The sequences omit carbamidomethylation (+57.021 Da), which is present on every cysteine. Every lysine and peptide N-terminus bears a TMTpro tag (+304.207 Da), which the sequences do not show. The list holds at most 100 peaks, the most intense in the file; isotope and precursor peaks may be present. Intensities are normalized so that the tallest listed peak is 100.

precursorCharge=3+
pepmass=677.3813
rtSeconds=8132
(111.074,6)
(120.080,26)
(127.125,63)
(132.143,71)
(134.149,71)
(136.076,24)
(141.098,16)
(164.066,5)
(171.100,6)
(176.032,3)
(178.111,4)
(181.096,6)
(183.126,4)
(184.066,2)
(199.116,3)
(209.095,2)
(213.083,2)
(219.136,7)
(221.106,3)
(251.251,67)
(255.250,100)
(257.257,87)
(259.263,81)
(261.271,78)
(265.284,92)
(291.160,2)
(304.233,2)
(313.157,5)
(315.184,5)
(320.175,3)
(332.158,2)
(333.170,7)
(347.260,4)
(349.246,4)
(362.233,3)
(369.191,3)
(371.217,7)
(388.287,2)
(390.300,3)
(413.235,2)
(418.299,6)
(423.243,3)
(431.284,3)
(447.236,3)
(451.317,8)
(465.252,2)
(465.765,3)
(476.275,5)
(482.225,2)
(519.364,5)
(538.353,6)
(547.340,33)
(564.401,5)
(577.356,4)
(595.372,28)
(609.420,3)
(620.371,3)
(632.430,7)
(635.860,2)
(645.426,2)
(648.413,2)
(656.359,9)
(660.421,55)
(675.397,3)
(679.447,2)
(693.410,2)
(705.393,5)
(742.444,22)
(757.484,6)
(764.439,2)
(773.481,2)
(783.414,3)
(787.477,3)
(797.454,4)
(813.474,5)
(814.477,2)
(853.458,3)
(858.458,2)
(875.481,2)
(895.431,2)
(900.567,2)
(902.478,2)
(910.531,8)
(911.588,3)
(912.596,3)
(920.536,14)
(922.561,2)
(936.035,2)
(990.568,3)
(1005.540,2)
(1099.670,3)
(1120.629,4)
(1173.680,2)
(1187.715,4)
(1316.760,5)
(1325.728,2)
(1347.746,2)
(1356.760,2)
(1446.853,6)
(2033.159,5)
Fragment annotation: 451.317: y1 | 538.353: y2 | 595.372: y3 | 742.444: y4 | 813.474: y5 | 910.531: y6 | 418.299: b1 | 547.340: b2 | 660.421: b3 | 757.484: b4 | 920.536: b5 | 1120.629: b7 | 577.356: y3-H2O | 390.300: a1 | 632.430: a3 | 332.158: PYA internal | 120.080: Imm-F | 136.076: Imm-Y | 127.125: reporter ion | 132.143: reporter ion | 134.149: reporter ion | 814.477: y5 isotope
Rank 1: IELPYAEPAFGSK - probable, 90%
Mods: only the fixed ones | Molecular formula: C83[13C]14H150N16[15N]4O26 | Precursor mass error: -7.9 ppm | Intensity explained: 38% | Bond coverage: 11 of 12 | Measured neutral mass: 2029.122 Da | Order not fixed by the main ion series: A6-E7

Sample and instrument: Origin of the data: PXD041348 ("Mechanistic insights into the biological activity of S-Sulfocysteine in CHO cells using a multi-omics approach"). The sample was prepared from Cricetulus griseus. Digestion protease: trypsin. Instrument for these spectra: timsTOF Pro.